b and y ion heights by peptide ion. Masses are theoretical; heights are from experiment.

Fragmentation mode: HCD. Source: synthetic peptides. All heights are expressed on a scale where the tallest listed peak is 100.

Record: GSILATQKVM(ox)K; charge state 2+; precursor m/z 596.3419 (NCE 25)
m/z: 1047.623; rel: 2; ann: y9
m/z: 1045.571; rel: 15; ann: b10
m/z: 934.539; rel: 41; ann: y8
m/z: 898.536; rel: 16; ann: b9
m/z: 821.455; rel: 100; ann: y7
m/z: 799.467; rel: 4; ann: b8
m/z: 750.418; rel: 72; ann: y6
m/z: 671.372; rel: 3; ann: b7
m/z: 649.370; rel: 20; ann: y5
m/z: 567.831; rel: 7; ann: y10(2+)
m/z: 543.314; rel: 5; ann: b6
m/z: 524.315; rel: 35; ann: y9(2+)
m/z: 523.289; rel: 5; ann: b10(2+)
m/z: 521.312; rel: 15; ann: y4
m/z: 467.773; rel: 69; ann: y8(2+)
m/z: 449.771; rel: 1; ann: b9(2+)
m/z: 442.266; rel: 18; ann: b5
m/z: 411.231; rel: 13; ann: y7(2+)
m/z: 393.217; rel: 13; ann: y3
m/z: 375.713; rel: 2; ann: y6(2+)
m/z: 371.229; rel: 30; ann: b4
m/z: 294.148; rel: 24; ann: y2
m/z: 258.145; rel: 65; ann: b3
m/z: 147.113; rel: 15; ann: y1
m/z: 145.061; rel: 1; ann: b2

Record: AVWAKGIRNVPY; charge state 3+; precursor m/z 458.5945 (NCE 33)
m/z: 1017.584; rel: 19; ann: y9
m/z: 996.574; rel: 6; ann: b9
m/z: 946.547; rel: 24; ann: y8
m/z: 818.452; rel: 43; ann: y7
m/z: 761.430; rel: 4; ann: y6
m/z: 651.870; rel: 4; ann: y11(2+)
m/z: 648.346; rel: 6; ann: y5
m/z: 602.335; rel: 22; ann: y10(2+)
m/z: 548.325; rel: 25; ann: b10(2+)
m/z: 509.296; rel: 9; ann: y9(2+)
m/z: 498.791; rel: 42; ann: b9(2+)
m/z: 473.777; rel: 20; ann: y8(2+)
m/z: 441.769; rel: 6; ann: b8(2+)
m/z: 428.229; rel: 6; ann: b4
m/z: 357.192; rel: 9; ann: b3
m/z: 279.134; rel: 100; ann: y2
m/z: 182.081; rel: 7; ann: y1
m/z: 171.113; rel: 26; ann: b2

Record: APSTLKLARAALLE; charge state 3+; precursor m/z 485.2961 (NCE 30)
m/z: 1193.736; rel: 4; ann: b12
m/z: 1080.652; rel: 3; ann: b11
m/z: 984.620; rel: 1; ann: y9
m/z: 856.525; rel: 7; ann: y8
m/z: 743.441; rel: 16; ann: y7
m/z: 691.922; rel: 10; ann: y13(2+)
m/z: 653.914; rel: 23; ann: b13(2+)
m/z: 643.396; rel: 12; ann: y12(2+)
m/z: 599.880; rel: 2; ann: y11(2+)
m/z: 597.372; rel: 100; ann: b12(2+)
m/z: 540.830; rel: 44; ann: b11(2+)
m/z: 505.311; rel: 14; ann: b10(2+)
m/z: 492.814; rel: 1; ann: y9(2+)
m/z: 469.793; rel: 4; ann: b9(2+)
m/z: 357.177; rel: 3; ann: b4
m/z: 261.145; rel: 15; ann: y2
m/z: 256.129; rel: 3; ann: b3
m/z: 169.097; rel: 9; ann: b2
m/z: 148.060; rel: 69; ann: y1